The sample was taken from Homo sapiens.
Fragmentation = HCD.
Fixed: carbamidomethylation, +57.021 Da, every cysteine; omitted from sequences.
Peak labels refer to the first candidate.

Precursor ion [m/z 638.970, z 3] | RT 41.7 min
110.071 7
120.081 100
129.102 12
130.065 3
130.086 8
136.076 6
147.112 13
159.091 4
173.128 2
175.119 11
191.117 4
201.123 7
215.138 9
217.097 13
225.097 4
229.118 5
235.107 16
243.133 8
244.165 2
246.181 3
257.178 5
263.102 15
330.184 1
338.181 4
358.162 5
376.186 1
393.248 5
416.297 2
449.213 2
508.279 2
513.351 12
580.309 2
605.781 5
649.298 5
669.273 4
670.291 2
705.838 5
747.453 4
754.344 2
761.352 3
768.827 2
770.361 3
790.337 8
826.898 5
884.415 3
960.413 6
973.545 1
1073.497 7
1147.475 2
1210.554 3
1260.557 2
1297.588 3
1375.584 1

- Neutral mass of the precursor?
  1913.888 Da, i.e. (m/z − 1.00728) × 3.

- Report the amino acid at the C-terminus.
  It is lysine (K).

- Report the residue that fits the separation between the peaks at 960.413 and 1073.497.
  Gap of 113.084 observed, consistent with residue mass 113.084 for leucine or isoleucine (L/I).

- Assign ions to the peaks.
  147.112 is y1 +K, 246.181 is y2 +V, 393.248 is y3 +F, 508.279 is y4 +D, 960.413 is y7 +CEY, 1073.497 is y8 +L, 1210.554 is y9 +H, 605.781 is y9++, 1297.588 is y10 +S, 649.298 is y10++, 705.838 is y11++ +L, 770.361 is y12++ +E, 826.898 is y13++ +L, 884.415 is y14++ +D, 263.102 is b2 +FD, 376.186 is b3 +L, 129.102 is y1-H2O, 130.086 is y1-NH3, 761.352 is y12-H2O++, 235.107 is a2, 173.128 is int LS-CO, 201.123 is int LS, 215.138 is int LE-CO, 225.097 is int SH, 229.118 is int DL, 243.133 is int LE, 338.181 is int LSH, 358.162 is int DLE, 110.071 is imm(H), 120.081 is imm(F), 136.076 is imm(Y)

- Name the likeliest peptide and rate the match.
  FDLELSHLCEYDFVK
Estimated probability: 99%
Next best: none found

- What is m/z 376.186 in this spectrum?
  The peak at m/z 376.186 belongs to b3, i.e. the first 3 residues (FDL), charge 1+.

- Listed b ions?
  b2 and b3.

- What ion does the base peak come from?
  m/z 120.081 is imm(F): the immonium ion of phenylalanine.